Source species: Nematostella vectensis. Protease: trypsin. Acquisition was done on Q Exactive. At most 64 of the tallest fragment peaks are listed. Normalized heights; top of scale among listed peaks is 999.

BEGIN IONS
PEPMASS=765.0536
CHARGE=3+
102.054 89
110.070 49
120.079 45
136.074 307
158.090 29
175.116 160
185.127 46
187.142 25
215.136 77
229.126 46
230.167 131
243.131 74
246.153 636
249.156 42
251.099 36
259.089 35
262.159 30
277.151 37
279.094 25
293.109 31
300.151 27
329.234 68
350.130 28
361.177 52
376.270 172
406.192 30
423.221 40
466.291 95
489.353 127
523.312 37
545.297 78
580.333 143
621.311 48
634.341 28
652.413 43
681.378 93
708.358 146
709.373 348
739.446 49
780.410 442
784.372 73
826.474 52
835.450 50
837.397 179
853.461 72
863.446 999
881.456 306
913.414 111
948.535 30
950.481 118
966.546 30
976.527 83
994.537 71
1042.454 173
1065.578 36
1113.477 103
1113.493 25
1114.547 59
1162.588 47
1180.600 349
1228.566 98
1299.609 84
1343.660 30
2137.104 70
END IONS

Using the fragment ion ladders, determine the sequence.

Precursor m/z 765.0536 at 3+ works out to 2292.139 Da neutral mass.

Take water plus a proton (19.018) as the start and read the y series from the C-terminus:
y1 175.116: +156.098 = R
y2 246.153: +71.037 = A
y3 361.177: +115.024 = D
y5 545.297: +184.120 = a gap (could be A + L/I, in either order)
y6 708.358: +163.061 = Y
y7 837.397: +129.039 = E
y8 950.481: +113.084 = L/I
y10 1228.566: +278.085 = a gap (could be D + Y, or M + M(+15.99), in either order)
y11 1299.609: +71.043 = A
Remainder from the last y ion to MH+: 993.54 = residues not identified by this step

In the b series, reading runs from the N-terminus and begins at a proton (1.007):
b1 329.234: +328.227 = V with the terminal +229.16
b2 466.291: +137.057 = H
b3 523.312: +57.021 = G
b4 580.333: +57.021 = G
b5 709.373: +129.040 = E
b6 780.410: +71.037 = A
b7 881.456: +101.046 = T
b8 994.537: +113.081 = L/I
b9 1065.578: +71.041 = A
b10 1180.600: +115.022 = D
b11 1343.660: +163.060 = Y

These singly charged ions give only part of the sequence: (tmt)-VHGGEATLADYLEY(184.120 Da)DAR. Read L as L or I.

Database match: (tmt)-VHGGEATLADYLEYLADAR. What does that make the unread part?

The gap of 184.120 is LA, calculated 184.121.
The peptide's calculated mass is 2292.159 Da.

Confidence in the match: 90%
Peak assignments: 102.054: Imm-E, 110.070: Imm-H, 136.074: Imm-Y, 158.090: y_1-NH3, 175.116: y_1, 185.127: int LA, 187.142: int TL-CO, 215.136: int TL, 229.126: y_2-NH3, 230.167: intact tag, 243.131: int LE, 246.153: y_2, 249.156: int YL-CO, 251.099: int DY-CO, 262.159: b_3^2+, 277.151: int YL, 279.094: int DY, 293.109: int EY, 300.151: int LAD, 329.234: b_1, 350.130: int ADY, 361.177: y_3, 406.192: int YLE, 466.291: b_2, 523.312: b_3, 545.297: y_5, 580.333: b_4, 681.378: a_5, 708.358: y_6, 709.373: b_5, 780.410: b_6, 784.372: y_14-NH3^2+, 837.397: y_7, 853.461: a_7, 863.446: b_7-H2O, 881.456: b_7, 950.481: y_8, 966.546: a_8, 976.527: b_8-H2O, 994.537: b_8, 1065.578: b_9, 1162.588: b_10-H2O, 1180.600: b_10, 1228.566: y_10, 1299.609: y_11, 1343.660: b_11